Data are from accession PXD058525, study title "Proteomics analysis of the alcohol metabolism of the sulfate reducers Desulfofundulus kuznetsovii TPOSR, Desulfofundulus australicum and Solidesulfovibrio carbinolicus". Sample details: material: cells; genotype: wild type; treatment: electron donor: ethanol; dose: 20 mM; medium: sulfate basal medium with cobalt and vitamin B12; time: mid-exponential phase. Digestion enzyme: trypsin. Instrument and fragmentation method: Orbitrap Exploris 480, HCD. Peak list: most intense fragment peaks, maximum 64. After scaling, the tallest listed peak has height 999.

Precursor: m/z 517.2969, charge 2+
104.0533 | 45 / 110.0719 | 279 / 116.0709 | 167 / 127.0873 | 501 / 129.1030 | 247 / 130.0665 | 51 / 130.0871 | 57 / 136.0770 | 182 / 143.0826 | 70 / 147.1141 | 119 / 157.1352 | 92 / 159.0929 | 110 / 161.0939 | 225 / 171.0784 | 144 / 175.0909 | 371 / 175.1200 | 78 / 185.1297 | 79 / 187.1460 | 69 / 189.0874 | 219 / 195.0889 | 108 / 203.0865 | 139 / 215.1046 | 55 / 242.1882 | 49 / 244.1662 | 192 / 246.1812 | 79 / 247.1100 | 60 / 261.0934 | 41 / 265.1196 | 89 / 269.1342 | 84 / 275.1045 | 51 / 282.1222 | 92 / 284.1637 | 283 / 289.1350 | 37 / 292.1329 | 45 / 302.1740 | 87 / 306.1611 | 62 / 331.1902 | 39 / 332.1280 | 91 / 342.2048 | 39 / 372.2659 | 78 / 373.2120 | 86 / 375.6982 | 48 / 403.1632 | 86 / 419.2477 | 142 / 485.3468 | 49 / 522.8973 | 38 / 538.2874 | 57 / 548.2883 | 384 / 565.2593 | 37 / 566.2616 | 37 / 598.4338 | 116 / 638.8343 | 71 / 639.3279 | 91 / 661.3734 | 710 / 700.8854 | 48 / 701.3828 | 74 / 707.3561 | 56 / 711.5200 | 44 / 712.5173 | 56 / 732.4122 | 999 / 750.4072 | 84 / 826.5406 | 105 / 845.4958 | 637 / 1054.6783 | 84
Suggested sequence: STLALEIMR - 90%
Modifications: none
Formula: C44H80N12O14S
Theoretical neutral mass: 1032.5638 Da
Error: +15.0 ppm
Intensity explained: 48%
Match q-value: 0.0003
Stretches of unproven order: S1-T2
Peaks accounted for: 175.1200 (y1) | 306.1611 (y2) | 419.2477 (y3) | 548.2883 (y4) | 661.3734 (y5) | 331.1902 (y5++) | 732.4122 (y6) | 845.4958 (y7) | 189.0874 (b2) | 302.1740 (b3) | 373.2120 (b4) | 289.1350 (y2-NH3) | 171.0784 (b2-H2O) | 284.1637 (b3-H2O) | 161.0939 (a2) | 157.1352 (int(LA-CO)) | 185.1297 (int(LA)) | 104.0533 (M immonium)
Apparently also in the isolation window: AMEYGAVDIILKPK, charge 3, m/z 516.63; its peaks: 147.1141 (y1) | 203.0865 (b2) | 244.1662 (y2) | 332.1280 (b3) | 485.3468 (y4) | 598.4338 (y5) | 711.5200 (y6) | 826.5406 (y7)